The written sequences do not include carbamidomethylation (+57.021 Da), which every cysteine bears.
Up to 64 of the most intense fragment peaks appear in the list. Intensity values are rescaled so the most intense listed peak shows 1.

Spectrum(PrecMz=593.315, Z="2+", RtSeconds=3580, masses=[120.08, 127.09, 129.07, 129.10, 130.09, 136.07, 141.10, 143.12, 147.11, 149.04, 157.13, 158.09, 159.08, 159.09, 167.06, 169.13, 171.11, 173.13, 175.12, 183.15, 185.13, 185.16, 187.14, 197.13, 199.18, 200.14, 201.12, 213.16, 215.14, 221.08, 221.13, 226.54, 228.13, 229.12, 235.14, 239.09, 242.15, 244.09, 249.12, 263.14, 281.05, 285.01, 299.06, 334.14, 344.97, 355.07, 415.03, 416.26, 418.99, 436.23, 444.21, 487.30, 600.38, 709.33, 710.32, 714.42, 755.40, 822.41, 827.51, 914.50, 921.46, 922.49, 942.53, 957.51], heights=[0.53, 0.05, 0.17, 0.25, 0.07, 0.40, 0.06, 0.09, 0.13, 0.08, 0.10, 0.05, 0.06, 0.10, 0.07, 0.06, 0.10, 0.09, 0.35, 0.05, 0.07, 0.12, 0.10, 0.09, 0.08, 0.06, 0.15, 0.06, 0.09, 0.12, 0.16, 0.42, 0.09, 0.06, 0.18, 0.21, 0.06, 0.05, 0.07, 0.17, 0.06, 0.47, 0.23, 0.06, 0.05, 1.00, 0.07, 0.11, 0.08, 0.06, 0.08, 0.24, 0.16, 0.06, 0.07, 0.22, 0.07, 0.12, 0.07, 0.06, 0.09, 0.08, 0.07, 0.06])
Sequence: GADDLNIAGLAR [very strong]
Modified residues: none; Formula: C49H84N16O18; Theoretical neutral mass: 1184.6149 Da; Matched intensity: 17%; Residues whose order the peaks leave open: G1-A2, G9-A11
Peaks accounted for:
- 175.12: y1
- 487.30: y5
- 714.42: y7
- 129.07: b2
- 600.38: y6
- 416.26: y4
- 942.53: y9
- 827.51: y8
- 244.09: b3
- 158.09: y1-NH3

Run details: Conditions of this sample: material: tomb wall material. The digestion used trypsin. These are HCD spectra acquired on Orbitrap Exploris 480.